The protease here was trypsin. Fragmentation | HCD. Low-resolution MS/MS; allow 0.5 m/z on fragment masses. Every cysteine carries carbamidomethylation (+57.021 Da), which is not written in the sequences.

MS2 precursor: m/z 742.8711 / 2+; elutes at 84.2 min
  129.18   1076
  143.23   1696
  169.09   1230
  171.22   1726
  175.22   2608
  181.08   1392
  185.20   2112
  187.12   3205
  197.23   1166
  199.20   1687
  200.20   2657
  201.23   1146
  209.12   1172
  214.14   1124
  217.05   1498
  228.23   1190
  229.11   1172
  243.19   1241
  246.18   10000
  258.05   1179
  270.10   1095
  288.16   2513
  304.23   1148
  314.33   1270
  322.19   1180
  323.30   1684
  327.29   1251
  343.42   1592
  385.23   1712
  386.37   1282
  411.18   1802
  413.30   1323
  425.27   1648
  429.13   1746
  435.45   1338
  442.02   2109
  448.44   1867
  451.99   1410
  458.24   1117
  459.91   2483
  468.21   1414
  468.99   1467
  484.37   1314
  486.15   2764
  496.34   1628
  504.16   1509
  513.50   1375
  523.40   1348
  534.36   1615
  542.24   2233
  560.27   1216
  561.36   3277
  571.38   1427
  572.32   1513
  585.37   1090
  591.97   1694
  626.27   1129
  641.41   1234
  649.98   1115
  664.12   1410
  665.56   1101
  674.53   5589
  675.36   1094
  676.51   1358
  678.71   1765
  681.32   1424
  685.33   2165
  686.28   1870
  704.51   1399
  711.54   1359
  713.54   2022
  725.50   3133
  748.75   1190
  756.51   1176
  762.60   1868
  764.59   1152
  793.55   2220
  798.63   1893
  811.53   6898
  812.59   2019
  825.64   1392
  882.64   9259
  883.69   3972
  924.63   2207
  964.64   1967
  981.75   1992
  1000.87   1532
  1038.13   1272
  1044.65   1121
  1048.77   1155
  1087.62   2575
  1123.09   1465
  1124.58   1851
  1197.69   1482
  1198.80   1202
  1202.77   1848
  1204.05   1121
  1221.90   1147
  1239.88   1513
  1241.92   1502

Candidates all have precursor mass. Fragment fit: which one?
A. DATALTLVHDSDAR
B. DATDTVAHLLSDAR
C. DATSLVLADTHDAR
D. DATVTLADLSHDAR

B, that is, DATDTVAHLLSDAR. Matched ions (b and y): 11 for A, 19 for B, 9 for C and 10 for D.

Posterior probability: 0.99
Peak assignments: b2-H2O 169.09; y1 175.22; b2 187.12; y2-H2O 228.23; y2 246.18; b3-H2O 270.10; b3 288.16; b4-H2O 385.23; y8²⁺ 442.02; y4 448.44; b5-H2O 486.15; b5 504.16; y5 561.36; b6-H2O 585.37; y6 674.53; y6 13C 675.36; b8-H2O or y7-H2O 793.55; y7 811.53; y7 13C 812.59; y8 882.64; y8 13C 883.69; b9 924.63; y9 981.75; b11 1124.58; y11 1197.69; y11 13C 1198.80